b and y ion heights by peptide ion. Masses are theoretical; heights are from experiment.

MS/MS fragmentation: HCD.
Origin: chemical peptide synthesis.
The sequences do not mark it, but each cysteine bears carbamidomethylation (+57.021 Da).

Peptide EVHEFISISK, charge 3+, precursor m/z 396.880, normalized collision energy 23
147.113 | 6% [y1]
174.118 | 2% [y3^2+]
217.634 | 11% [y4^2+]
234.145 | 38% [y2]
274.176 | 3% [y5^2+]
321.648 | 1% [b5^2+]
347.229 | 18% [y3]
366.177 | 2% [b3]
434.261 | 100% [y4]
480.761 | 4% [y8^2+]
495.220 | 5% [b4]
530.295 | 1% [y9^2+]
547.345 | 5% [y5]
642.288 | 18% [b5]
694.413 | 1% [y6]
755.372 | 2% [b6]
823.456 | 1% [y7]

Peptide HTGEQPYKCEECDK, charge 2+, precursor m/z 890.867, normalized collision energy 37
239.114 | 100% [b2]
262.140 | 11% [y2]
422.170 | 42% [y3]
425.178 | 29% [b4]
551.213 | 10% [y4]
553.237 | 57% [b5]
840.286 | 48% [y6]
968.381 | 32% [y7]
1228.497 | 52% [y9]
1542.620 | 34% [y12]

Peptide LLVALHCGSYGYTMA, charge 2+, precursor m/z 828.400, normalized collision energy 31
221.095 | 66% [y2]
227.175 | 66% [b2]
322.143 | 34% [y3]
326.244 | 15% [b3]
397.281 | 17% [b4]
485.206 | 5% [y4]
510.365 | 5% [b5]
557.789 | 2% [b10^2+]
586.300 | 7% [b11^2+]
647.424 | 28% [b6]
667.832 | 2% [b12^2+]
718.356 | 17% [b13^2+]
807.455 | 20% [b7]
864.476 | 11% [b8]
951.508 | 29% [b9]
1114.571 | 28% [b10]
1146.434 | 6% [y10]
1171.593 | 100% [b11]
1330.555 | 5% [y12]
1334.656 | 44% [b12]
1429.624 | 4% [y13]
1435.704 | 19% [b13]

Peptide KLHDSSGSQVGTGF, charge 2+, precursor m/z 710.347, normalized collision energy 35
166.086 | 63% [y1]
223.108 | 100% [y2]
242.186 | 12% [b2]
324.155 | 15% [y3]
379.245 | 15% [b3]
381.177 | 6% [y4]
406.698 | 10% [b8^2+]
470.728 | 53% [b9^2+]
480.245 | 8% [y5]
494.272 | 24% [b4]
520.262 | 19% [b10^2+]
548.773 | 17% [b11^2+]
581.304 | 5% [b5]
599.297 | 5% [b12^2+]
627.807 | 16% [b13^2+]
668.336 | 5% [b6]
725.358 | 8% [b7]
812.390 | 19% [b8]
940.448 | 51% [b9]
1039.517 | 27% [b10]
1096.538 | 13% [b11]

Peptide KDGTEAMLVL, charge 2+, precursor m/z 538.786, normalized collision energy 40
132.102 | 100% [y1]
231.170 | 31% [y2]
244.129 | 14% [b2]
301.151 | 2% [b3]
402.198 | 2% [b4]
531.241 | 8% [b5]
602.278 | 26% [b6]
733.319 | 39% [b7]
776.422 | 6% [y7]
846.403 | 17% [b8]
945.471 | 2% [b9]

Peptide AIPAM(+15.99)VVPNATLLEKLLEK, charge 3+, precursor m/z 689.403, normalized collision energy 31
147.113 | 16% [y1]
185.128 | 15% [b2]
276.155 | 11% [y2]
282.181 | 5% [b3]
315.713 | 1% [y5^2+]
353.218 | 3% [b4]
380.234 | 1% [y6^2+]
389.239 | 10% [y3]
436.776 | 11% [y7^2+]
493.318 | 12% [y8^2+]
502.324 | 11% [y4]
543.842 | 12% [y9^2+]
579.361 | 6% [y10^2+]
630.419 | 16% [y5]
636.382 | 3% [y11^2+]
684.909 | 100% [y12^2+]
734.443 | 33% [y13^2+]
759.461 | 33% [y6]
783.977 | 17% [y14^2+]
857.495 | 22% [y15^2+]
872.545 | 45% [y7]
893.013 | 16% [y16^2+]
941.540 | 14% [y17^2+]
985.629 | 25% [y8]
1086.677 | 13% [y9]
1157.714 | 5% [y10]
1271.757 | 4% [y11]
1368.810 | 48% [y12]
1467.878 | 4% [y13]

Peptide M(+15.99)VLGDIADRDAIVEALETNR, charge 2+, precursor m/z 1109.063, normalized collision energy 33
175.119 | 18% [y1]
247.111 | 5% [b2]
360.195 | 9% [b3]
390.210 | 25% [y3]
519.252 | 5% [y4]
632.336 | 3% [y5]
693.870 | 98% [y12^2+]
703.373 | 31% [y6]
831.392 | 4% [b8]
832.416 | 8% [y7]
843.444 | 100% [y15^2+]
900.958 | 3% [y16^2+]
931.484 | 11% [y8]
1035.545 | 7% [y19^2+]
1044.568 | 5% [y9]
1115.605 | 25% [y10]
1230.632 | 5% [y11]

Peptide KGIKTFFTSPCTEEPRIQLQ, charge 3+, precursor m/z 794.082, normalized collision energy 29
147.076 | 100% [y1]
260.160 | 24% [y2]
299.208 | 7% [b3]
427.303 | 4% [b4]
634.329 | 6% [b11^2+]
684.853 | 7% [b12^2+]
685.840 | 30% [y11^2+]
749.374 | 6% [b13^2+]
754.457 | 45% [y6]
779.880 | 5% [y13^2+]
813.895 | 6% [b14^2+]
822.487 | 5% [b7]
883.500 | 16% [y7]
923.535 | 10% [b8]
1010.567 | 35% [b9]
1012.542 | 17% [y8]
1061.043 | 15% [b18^2+]
1113.590 | 22% [y9]
1273.620 | 7% [y10]

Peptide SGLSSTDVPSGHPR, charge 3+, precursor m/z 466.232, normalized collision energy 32
145.061 | 6% [b2]
175.119 | 8% [y1]
258.145 | 10% [b3]
272.172 | 10% [y2]
325.672 | 31% [y6^2+]
345.177 | 4% [b4]
375.206 | 5% [y7^2+]
409.231 | 3% [y3]
432.209 | 2% [b5]
466.252 | 32% [y4]
483.244 | 2% [y9^2+]
526.760 | 2% [y10^2+]
553.284 | 15% [y5]
570.276 | 4% [y11^2+]
648.284 | 2% [b7]
650.337 | 100% [y6]
747.352 | 2% [b8]
749.405 | 7% [y7]
864.432 | 7% [y8]
965.480 | 2% [y9]
1052.512 | 1% [y10]

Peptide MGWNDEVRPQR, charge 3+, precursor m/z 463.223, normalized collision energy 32
175.119 | 10% [y1]
189.069 | 4% [b2]
278.669 | 1% [y4^2+]
328.204 | 11% [y5^2+]
392.725 | 15% [y6^2+]
400.230 | 7% [y3]
450.238 | 5% [y7^2+]
507.260 | 30% [y8^2+]
600.299 | 25% [y9^2+]
628.810 | 100% [y10^2+]